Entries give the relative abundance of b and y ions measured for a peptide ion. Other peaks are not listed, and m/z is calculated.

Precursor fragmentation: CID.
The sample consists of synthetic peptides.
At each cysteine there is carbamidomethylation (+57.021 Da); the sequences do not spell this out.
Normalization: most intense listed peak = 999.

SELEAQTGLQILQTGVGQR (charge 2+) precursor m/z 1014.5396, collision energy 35
Mz=303.1775; RelativeIntensity=14; id=y2
Mz=330.1660; RelativeIntensity=21; id=b3
Mz=360.1990; RelativeIntensity=265; id=y3
Mz=459.2086; RelativeIntensity=143; id=b4
Mz=459.2674; RelativeIntensity=143; id=y4
Mz=486.2853; RelativeIntensity=10; id=y9²⁺
Mz=516.2889; RelativeIntensity=414; id=y5
Mz=530.2457; RelativeIntensity=65; id=b5
Mz=550.3146; RelativeIntensity=8; id=y10²⁺
Mz=617.3365; RelativeIntensity=797; id=y6
Mz=635.3673; RelativeIntensity=9; id=y12²⁺
Mz=658.3043; RelativeIntensity=143; id=b6
Mz=685.8912; RelativeIntensity=20; id=y13²⁺
Mz=745.3951; RelativeIntensity=797; id=y7
Mz=759.3519; RelativeIntensity=133; id=b7
Mz=785.4390; RelativeIntensity=104; id=y15²⁺
Mz=816.3734; RelativeIntensity=60; id=b8
Mz=858.4792; RelativeIntensity=999; id=y8
Mz=906.5023; RelativeIntensity=114; id=y17²⁺
Mz=929.4575; RelativeIntensity=212; id=b9
Mz=971.5632; RelativeIntensity=563; id=y9
Mz=1057.5160; RelativeIntensity=189; id=b10
Mz=1099.6218; RelativeIntensity=495; id=y10
Mz=1170.6001; RelativeIntensity=485; id=b11
Mz=1212.7059; RelativeIntensity=136; id=y11
Mz=1269.7274; RelativeIntensity=431; id=y12
Mz=1283.6842; RelativeIntensity=354; id=b12
Mz=1370.7750; RelativeIntensity=307; id=y13
Mz=1411.7427; RelativeIntensity=352; id=b13
Mz=1498.8336; RelativeIntensity=150; id=y14
Mz=1512.7904; RelativeIntensity=183; id=b14
Mz=1569.8119; RelativeIntensity=93; id=b15
Mz=1569.8707; RelativeIntensity=93; id=y15
Mz=1668.8802; RelativeIntensity=240; id=b16
Mz=1698.9133; RelativeIntensity=17; id=y16
Mz=1725.9017; RelativeIntensity=21; id=b17
Mz=1811.9974; RelativeIntensity=4; id=y17
Mz=1853.9603; RelativeIntensity=111; id=b18

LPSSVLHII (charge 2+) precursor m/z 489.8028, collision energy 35
Mz=211.1441; RelativeIntensity=91; id=b2
Mz=245.1860; RelativeIntensity=55; id=y2
Mz=298.1761; RelativeIntensity=21; id=b3
Mz=341.2183; RelativeIntensity=1; id=y6²⁺
Mz=367.7134; RelativeIntensity=285; id=b7²⁺
Mz=382.2449; RelativeIntensity=49; id=y3
Mz=384.7343; RelativeIntensity=33; id=y7²⁺
Mz=385.2082; RelativeIntensity=33; id=b4
Mz=424.2554; RelativeIntensity=389; id=b8²⁺
Mz=433.2607; RelativeIntensity=999; id=y8²⁺
Mz=484.2766; RelativeIntensity=4; id=b5
Mz=495.3289; RelativeIntensity=28; id=y4
Mz=594.3973; RelativeIntensity=40; id=y5
Mz=597.3607; RelativeIntensity=20; id=b6
Mz=681.4294; RelativeIntensity=51; id=y6
Mz=734.4196; RelativeIntensity=206; id=b7
Mz=768.4614; RelativeIntensity=221; id=y7
Mz=847.5036; RelativeIntensity=29; id=b8
Mz=865.5142; RelativeIntensity=71; id=y8

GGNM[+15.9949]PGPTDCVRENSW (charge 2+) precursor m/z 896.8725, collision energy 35
Mz=292.1292; RelativeIntensity=44; id=y2
Mz=376.1285; RelativeIntensity=279; id=b4
Mz=406.1721; RelativeIntensity=19; id=y3
Mz=473.1813; RelativeIntensity=30; id=b5
Mz=530.2028; RelativeIntensity=56; id=b6
Mz=535.2147; RelativeIntensity=30; id=y4
Mz=583.7484; RelativeIntensity=9; id=y9²⁺
Mz=627.2555; RelativeIntensity=7; id=b7
Mz=629.7688; RelativeIntensity=50; id=b12²⁺
Mz=632.2748; RelativeIntensity=27; id=y10²⁺
Mz=660.7855; RelativeIntensity=29; id=y11²⁺
Mz=691.3158; RelativeIntensity=428; id=y5
Mz=694.2901; RelativeIntensity=50; id=b13²⁺
Mz=709.3119; RelativeIntensity=593; id=y12²⁺
Mz=728.3032; RelativeIntensity=64; id=b8
Mz=751.3116; RelativeIntensity=383; id=b14²⁺
Mz=782.8296; RelativeIntensity=301; id=y13²⁺
Mz=790.3842; RelativeIntensity=103; id=y6
Mz=794.8276; RelativeIntensity=539; id=b15²⁺
Mz=839.8511; RelativeIntensity=106; id=y14²⁺
Mz=843.3301; RelativeIntensity=253; id=b9
Mz=868.3618; RelativeIntensity=73; id=y15²⁺
Mz=950.4149; RelativeIntensity=276; id=y7
Mz=1003.3608; RelativeIntensity=41; id=b10
Mz=1065.4418; RelativeIntensity=119; id=y8
Mz=1102.4292; RelativeIntensity=140; id=b11
Mz=1166.4895; RelativeIntensity=13; id=y9
Mz=1258.5303; RelativeIntensity=127; id=b12
Mz=1263.5422; RelativeIntensity=241; id=y10
Mz=1320.5637; RelativeIntensity=102; id=y11
Mz=1387.5729; RelativeIntensity=105; id=b13
Mz=1417.6165; RelativeIntensity=999; id=y12
Mz=1501.6158; RelativeIntensity=22; id=b14
Mz=1564.6519; RelativeIntensity=2; id=y13
Mz=1588.6478; RelativeIntensity=6; id=b15

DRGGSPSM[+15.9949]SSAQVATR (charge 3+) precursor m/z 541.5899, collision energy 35
Mz=165.0820; RelativeIntensity=1; id=b3²⁺
Mz=175.1190; RelativeIntensity=39; id=y1
Mz=223.6397; RelativeIntensity=14; id=y4²⁺
Mz=237.1088; RelativeIntensity=8; id=b5²⁺
Mz=272.1353; RelativeIntensity=12; id=b2
Mz=276.1666; RelativeIntensity=269; id=y2
Mz=285.6352; RelativeIntensity=15; id=b6²⁺
Mz=287.6690; RelativeIntensity=41; id=y5²⁺
Mz=323.1876; RelativeIntensity=59; id=y6²⁺
Mz=329.1512; RelativeIntensity=65; id=b7²⁺
Mz=329.1568; RelativeIntensity=65; id=b3
Mz=347.2037; RelativeIntensity=574; id=y3
Mz=366.7036; RelativeIntensity=30; id=y7²⁺
Mz=386.1783; RelativeIntensity=9; id=b4
Mz=402.6689; RelativeIntensity=212; id=b8²⁺
Mz=410.2196; RelativeIntensity=77; id=y8²⁺
Mz=446.1849; RelativeIntensity=556; id=b9²⁺
Mz=446.2722; RelativeIntensity=556; id=y4
Mz=473.2103; RelativeIntensity=176; id=b5
Mz=483.7373; RelativeIntensity=128; id=y9²⁺
Mz=489.7009; RelativeIntensity=368; id=b10²⁺
Mz=525.2195; RelativeIntensity=415; id=b11²⁺
Mz=527.2533; RelativeIntensity=91; id=y10²⁺
Mz=570.2631; RelativeIntensity=16; id=b6
Mz=574.3307; RelativeIntensity=582; id=y5
Mz=575.7797; RelativeIntensity=208; id=y11²⁺
Mz=589.2488; RelativeIntensity=350; id=b12²⁺
Mz=619.2957; RelativeIntensity=48; id=y12²⁺
Mz=638.7830; RelativeIntensity=999; id=b13²⁺
Mz=645.3679; RelativeIntensity=579; id=y6
Mz=647.8065; RelativeIntensity=23; id=y13²⁺
Mz=657.2951; RelativeIntensity=148; id=b7
Mz=674.3015; RelativeIntensity=631; id=b14²⁺
Mz=676.3171; RelativeIntensity=29; id=y14²⁺
Mz=724.8254; RelativeIntensity=285; id=b15²⁺
Mz=732.3999; RelativeIntensity=204; id=y7
Mz=804.3305; RelativeIntensity=75; id=b8
Mz=819.4319; RelativeIntensity=286; id=y8
Mz=891.3625; RelativeIntensity=36; id=b9
Mz=966.4673; RelativeIntensity=6; id=y9
Mz=978.3945; RelativeIntensity=49; id=b10
Mz=1049.4316; RelativeIntensity=31; id=b11
Mz=1053.4994; RelativeIntensity=8; id=y10
Mz=1177.4902; RelativeIntensity=2; id=b12
Mz=1237.5841; RelativeIntensity=3; id=y12

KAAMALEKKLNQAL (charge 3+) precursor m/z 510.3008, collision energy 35
Mz=136.0919; RelativeIntensity=1; id=b3²⁺
Mz=200.1394; RelativeIntensity=14; id=b2
Mz=203.1390; RelativeIntensity=29; id=y2
Mz=237.1307; RelativeIntensity=4; id=b5²⁺
Mz=271.1765; RelativeIntensity=10; id=b3
Mz=293.6727; RelativeIntensity=19; id=b6²⁺
Mz=331.1976; RelativeIntensity=25; id=y3
Mz=358.1940; RelativeIntensity=27; id=b7²⁺
Mz=402.2169; RelativeIntensity=182; id=b4
Mz=407.7609; RelativeIntensity=96; id=y7²⁺
Mz=422.2415; RelativeIntensity=57; id=b8²⁺
Mz=445.2405; RelativeIntensity=164; id=y4
Mz=472.2822; RelativeIntensity=142; id=y8²⁺
Mz=473.2541; RelativeIntensity=181; id=b5
Mz=486.2890; RelativeIntensity=88; id=b9²⁺
Mz=528.8242; RelativeIntensity=27; id=y9²⁺
Mz=542.8310; RelativeIntensity=69; id=b10²⁺
Mz=558.3246; RelativeIntensity=25; id=y5
Mz=564.3428; RelativeIntensity=44; id=y10²⁺
Mz=586.3381; RelativeIntensity=134; id=b6
Mz=599.8525; RelativeIntensity=53; id=b11²⁺
Mz=629.8630; RelativeIntensity=42; id=y11²⁺
Mz=663.8818; RelativeIntensity=70; id=b12²⁺
Mz=665.3816; RelativeIntensity=307; id=y12²⁺
Mz=686.4196; RelativeIntensity=60; id=y6
Mz=699.4003; RelativeIntensity=291; id=b13²⁺
Mz=700.9001; RelativeIntensity=999; id=y13²⁺
Mz=715.3807; RelativeIntensity=61; id=b7
Mz=814.5145; RelativeIntensity=30; id=y7
Mz=843.4757; RelativeIntensity=12; id=b8
Mz=943.5571; RelativeIntensity=13; id=y8
Mz=971.5707; RelativeIntensity=1; id=b9
Mz=1056.6411; RelativeIntensity=5; id=y9
Mz=1084.6547; RelativeIntensity=1; id=b10
Mz=1127.6783; RelativeIntensity=6; id=y10
Mz=1198.6976; RelativeIntensity=2; id=b11

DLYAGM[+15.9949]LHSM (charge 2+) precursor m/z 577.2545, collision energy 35
Mz=229.1183; RelativeIntensity=116; id=b2
Mz=237.0903; RelativeIntensity=19; id=y2
Mz=346.1487; RelativeIntensity=21; id=y6²⁺
Mz=374.1493; RelativeIntensity=74; id=y3
Mz=381.6673; RelativeIntensity=5; id=y7²⁺
Mz=392.1816; RelativeIntensity=266; id=b3
Mz=459.2129; RelativeIntensity=2; id=b8²⁺
Mz=463.1989; RelativeIntensity=999; id=y8²⁺
Mz=463.2187; RelativeIntensity=999; id=b4
Mz=487.2333; RelativeIntensity=68; id=y4
Mz=520.2402; RelativeIntensity=83; id=b5
Mz=634.2687; RelativeIntensity=37; id=y5
Mz=667.2756; RelativeIntensity=33; id=b6
Mz=691.2902; RelativeIntensity=464; id=y6
Mz=762.3273; RelativeIntensity=551; id=y7
Mz=780.3597; RelativeIntensity=41; id=b7
Mz=917.4186; RelativeIntensity=33; id=b8
Mz=925.3906; RelativeIntensity=303; id=y8
Mz=1004.4506; RelativeIntensity=11; id=b9
Mz=1038.4747; RelativeIntensity=1; id=y9

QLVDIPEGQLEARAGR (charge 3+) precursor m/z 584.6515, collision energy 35
Mz=175.1190; RelativeIntensity=3; id=y1
Mz=230.1430; RelativeIntensity=4; id=y4²⁺
Mz=232.1404; RelativeIntensity=2; id=y2
Mz=242.1499; RelativeIntensity=21; id=b2
Mz=265.6615; RelativeIntensity=16; id=y5²⁺
Mz=303.1775; RelativeIntensity=4; id=y3
Mz=330.1828; RelativeIntensity=2; id=y6²⁺
Mz=341.2183; RelativeIntensity=22; id=b3
Mz=386.7249; RelativeIntensity=3; id=y7²⁺
Mz=456.2453; RelativeIntensity=10; id=b4
Mz=459.2786; RelativeIntensity=3; id=y4
Mz=479.2649; RelativeIntensity=118; id=y9²⁺
Mz=530.3157; RelativeIntensity=17; id=y5
Mz=543.7861; RelativeIntensity=18; id=y10²⁺
Mz=569.3293; RelativeIntensity=28; id=b5
Mz=592.3126; RelativeIntensity=999; id=y11²⁺
Mz=648.8546; RelativeIntensity=248; id=y12²⁺
Mz=659.3583; RelativeIntensity=13; id=y6
Mz=666.3821; RelativeIntensity=4; id=b6
Mz=706.3680; RelativeIntensity=302; id=y13²⁺
Mz=725.3884; RelativeIntensity=3; id=b13²⁺
Mz=755.9023; RelativeIntensity=380; id=y14²⁺
Mz=772.4424; RelativeIntensity=6; id=y7
Mz=789.4177; RelativeIntensity=6; id=b15²⁺
Mz=795.4247; RelativeIntensity=6; id=b7
Mz=812.4443; RelativeIntensity=10; id=y15²⁺
Mz=852.4462; RelativeIntensity=1; id=b8
Mz=957.5225; RelativeIntensity=5; id=y9
Mz=980.5048; RelativeIntensity=1; id=b9
Mz=1093.5887; RelativeIntensity=1; id=b10
Mz=1222.6313; RelativeIntensity=1; id=b11
Mz=1293.6685; RelativeIntensity=1; id=b12

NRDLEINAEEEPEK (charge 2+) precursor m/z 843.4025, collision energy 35
Mz=271.1513; RelativeIntensity=21; id=b2
Mz=276.1554; RelativeIntensity=18; id=y2
Mz=373.2082; RelativeIntensity=518; id=y3
Mz=386.1783; RelativeIntensity=75; id=b3
Mz=416.1902; RelativeIntensity=2; id=y7²⁺
Mz=428.2196; RelativeIntensity=4; id=b7²⁺
Mz=463.7382; RelativeIntensity=12; id=b8²⁺
Mz=473.2116; RelativeIntensity=2; id=y8²⁺
Mz=499.2623; RelativeIntensity=45; id=b4
Mz=502.2508; RelativeIntensity=136; id=y4
Mz=528.2595; RelativeIntensity=5; id=b9²⁺
Mz=529.7537; RelativeIntensity=6; id=y9²⁺
Mz=592.7808; RelativeIntensity=20; id=b10²⁺
Mz=594.2750; RelativeIntensity=12; id=y10²⁺
Mz=628.3049; RelativeIntensity=234; id=b5
Mz=631.2933; RelativeIntensity=172; id=y5
Mz=657.3021; RelativeIntensity=14; id=b11²⁺
Mz=705.8284; RelativeIntensity=7; id=b12²⁺
Mz=708.3304; RelativeIntensity=6; id=y12²⁺
Mz=741.3890; RelativeIntensity=171; id=b6
Mz=760.3359; RelativeIntensity=84; id=y6
Mz=770.3497; RelativeIntensity=16; id=b13²⁺
Mz=786.3810; RelativeIntensity=32; id=y13²⁺
Mz=831.3730; RelativeIntensity=62; id=y7
Mz=855.4319; RelativeIntensity=99; id=b7
Mz=926.4690; RelativeIntensity=145; id=b8
Mz=945.4160; RelativeIntensity=170; id=y8
Mz=1055.5116; RelativeIntensity=317; id=b9
Mz=1058.5000; RelativeIntensity=196; id=y9
Mz=1184.5542; RelativeIntensity=459; id=b10
Mz=1187.5426; RelativeIntensity=49; id=y10
Mz=1300.6267; RelativeIntensity=87; id=y11
Mz=1313.5968; RelativeIntensity=999; id=b11
Mz=1410.6495; RelativeIntensity=3; id=b12
Mz=1415.6537; RelativeIntensity=67; id=y12
Mz=1539.6921; RelativeIntensity=104; id=b13

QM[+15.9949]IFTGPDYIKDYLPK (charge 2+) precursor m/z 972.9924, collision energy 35
Mz=276.1013; RelativeIntensity=23; id=b2
Mz=357.2496; RelativeIntensity=73; id=y3
Mz=389.1853; RelativeIntensity=76; id=b3
Mz=520.2947; RelativeIntensity=900; id=y8²⁺
Mz=520.3130; RelativeIntensity=900; id=y4
Mz=536.2537; RelativeIntensity=78; id=b4
Mz=626.3346; RelativeIntensity=124; id=y10²⁺
Mz=635.3399; RelativeIntensity=243; id=y5
Mz=637.3014; RelativeIntensity=125; id=b5
Mz=654.8453; RelativeIntensity=271; id=y11²⁺
Mz=694.3229; RelativeIntensity=129; id=b6
Mz=705.3692; RelativeIntensity=440; id=y12²⁺
Mz=713.3396; RelativeIntensity=107; id=b12²⁺
Mz=763.4349; RelativeIntensity=316; id=y6
Mz=778.9034; RelativeIntensity=368; id=y13²⁺
Mz=791.3756; RelativeIntensity=90; id=b7
Mz=835.4454; RelativeIntensity=270; id=y14²⁺
Mz=851.4133; RelativeIntensity=197; id=b14²⁺
Mz=876.5189; RelativeIntensity=189; id=y7
Mz=899.9396; RelativeIntensity=351; id=b15²⁺
Mz=906.4026; RelativeIntensity=285; id=b8
Mz=1039.5823; RelativeIntensity=718; id=y8
Mz=1069.4659; RelativeIntensity=73; id=b9
Mz=1154.6093; RelativeIntensity=105; id=y9
Mz=1182.5499; RelativeIntensity=132; id=b10
Mz=1251.6620; RelativeIntensity=449; id=y10
Mz=1308.6835; RelativeIntensity=897; id=y11
Mz=1310.6449; RelativeIntensity=184; id=b11
Mz=1409.7311; RelativeIntensity=999; id=y12
Mz=1425.6719; RelativeIntensity=326; id=b12
Mz=1556.7996; RelativeIntensity=329; id=y13
Mz=1588.7352; RelativeIntensity=141; id=b13
Mz=1669.8835; RelativeIntensity=233; id=y14
Mz=1701.8192; RelativeIntensity=617; id=b14
Mz=1798.8721; RelativeIntensity=108; id=b15
Mz=1816.9189; RelativeIntensity=5; id=y15